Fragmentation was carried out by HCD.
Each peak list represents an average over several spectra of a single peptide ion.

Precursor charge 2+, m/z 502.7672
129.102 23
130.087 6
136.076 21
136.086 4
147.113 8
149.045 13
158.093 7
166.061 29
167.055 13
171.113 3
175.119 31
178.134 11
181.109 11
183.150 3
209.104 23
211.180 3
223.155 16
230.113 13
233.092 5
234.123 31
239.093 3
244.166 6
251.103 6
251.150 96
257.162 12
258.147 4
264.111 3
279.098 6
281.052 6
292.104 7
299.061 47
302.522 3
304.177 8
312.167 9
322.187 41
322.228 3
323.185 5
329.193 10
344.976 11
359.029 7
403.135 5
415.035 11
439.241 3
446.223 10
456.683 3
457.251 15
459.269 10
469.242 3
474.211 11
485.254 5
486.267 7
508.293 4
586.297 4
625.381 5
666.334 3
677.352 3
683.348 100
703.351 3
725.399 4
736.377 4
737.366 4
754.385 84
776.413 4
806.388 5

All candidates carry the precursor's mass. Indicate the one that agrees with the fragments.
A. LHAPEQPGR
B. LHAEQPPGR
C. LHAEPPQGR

Pick A, LHAPEQPGR. A count of matched b and y ions gives 9 for A, 7 for B and 7 for C.

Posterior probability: 0.99
Peak annotations: 158.093 y1-NH3; 175.119 y1; 181.109 HA-CO internal; 209.104 HA internal; 223.155 a2; 251.150 b2; 304.177 b3-H2O; 312.167 y3-NH3; 322.187 b3; 323.185 b3 M+1; 329.193 y3; 439.241 y4-H2O; 446.223 y8 2+; 457.251 y4; 586.297 y5; 683.348 y6; 736.377 y7-H2O; 754.385 y7